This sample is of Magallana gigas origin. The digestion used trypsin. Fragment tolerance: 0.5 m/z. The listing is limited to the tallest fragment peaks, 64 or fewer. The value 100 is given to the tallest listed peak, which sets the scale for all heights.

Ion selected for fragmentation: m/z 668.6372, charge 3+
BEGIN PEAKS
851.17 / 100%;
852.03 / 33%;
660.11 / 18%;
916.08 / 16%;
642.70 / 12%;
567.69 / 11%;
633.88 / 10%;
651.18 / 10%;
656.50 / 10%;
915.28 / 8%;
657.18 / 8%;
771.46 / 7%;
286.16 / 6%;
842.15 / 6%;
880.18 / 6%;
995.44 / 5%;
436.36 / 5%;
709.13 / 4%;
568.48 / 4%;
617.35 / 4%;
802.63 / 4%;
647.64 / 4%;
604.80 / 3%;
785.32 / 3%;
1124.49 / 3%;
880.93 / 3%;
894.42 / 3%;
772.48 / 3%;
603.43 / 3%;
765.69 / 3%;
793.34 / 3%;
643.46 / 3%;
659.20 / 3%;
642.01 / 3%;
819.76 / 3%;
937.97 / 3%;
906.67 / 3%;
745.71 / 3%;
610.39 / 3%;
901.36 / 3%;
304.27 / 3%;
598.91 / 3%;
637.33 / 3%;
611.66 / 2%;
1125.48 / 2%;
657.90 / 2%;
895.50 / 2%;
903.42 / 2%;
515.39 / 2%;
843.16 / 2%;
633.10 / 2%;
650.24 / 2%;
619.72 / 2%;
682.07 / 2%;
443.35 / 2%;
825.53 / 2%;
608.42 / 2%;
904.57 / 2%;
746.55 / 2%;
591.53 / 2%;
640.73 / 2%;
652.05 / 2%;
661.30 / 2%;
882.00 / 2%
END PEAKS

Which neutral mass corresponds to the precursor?
From (m/z − 1.00728) × 3 we get 2002.890 Da.

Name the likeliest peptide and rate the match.
SSEPLERDDGFENFYAK
Assignment confidence: 99%

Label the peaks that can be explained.
851.17  y14 2+
567.69  y14 3+
633.88  y16-H2O 3+
286.16  b3-H2O
617.35  b11 2+
603.43  y10 2+
515.39  b9 2+

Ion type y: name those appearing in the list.
y10 and y14.

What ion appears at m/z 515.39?
The annotation at m/z 515.39 is b9 2+, which stands for the first 9 residues (SSEPLERDD), charge 2+.

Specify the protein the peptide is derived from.
Uncharacterized protein (A0A8W8KRH6), residues 168 to 184.